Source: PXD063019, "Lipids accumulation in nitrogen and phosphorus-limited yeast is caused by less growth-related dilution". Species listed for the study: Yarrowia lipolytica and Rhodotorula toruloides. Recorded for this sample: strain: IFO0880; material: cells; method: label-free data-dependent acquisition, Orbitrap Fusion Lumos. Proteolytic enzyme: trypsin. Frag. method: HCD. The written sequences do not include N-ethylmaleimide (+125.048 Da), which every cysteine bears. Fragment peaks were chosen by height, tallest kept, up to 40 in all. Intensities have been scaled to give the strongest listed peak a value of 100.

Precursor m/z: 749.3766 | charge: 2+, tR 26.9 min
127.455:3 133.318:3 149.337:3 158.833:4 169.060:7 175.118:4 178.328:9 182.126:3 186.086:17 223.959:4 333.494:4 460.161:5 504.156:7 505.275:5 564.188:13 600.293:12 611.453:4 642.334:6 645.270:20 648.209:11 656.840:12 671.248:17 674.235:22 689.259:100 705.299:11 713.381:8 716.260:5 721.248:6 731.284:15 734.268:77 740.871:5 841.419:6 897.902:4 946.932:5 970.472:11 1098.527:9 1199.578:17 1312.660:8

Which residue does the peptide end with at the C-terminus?
K (lysine).

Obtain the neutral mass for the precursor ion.
Neutral mass: 1496.739 Da; formula: (m/z − 1.00728) × 2.

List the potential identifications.
1. GQLTQEQAHMQVK (prob. 99%)

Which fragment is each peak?
b2-NH3 = 169.060 | b2 = 186.086 | y4 = 505.275 | y10 2+ = 600.293 | y5 = 642.334 | y11 2+ = 656.840 | y6 = 713.381 | y7 = 841.419 | y8 = 970.472 | y9 = 1098.527 | y10 = 1199.578 | y11 = 1312.660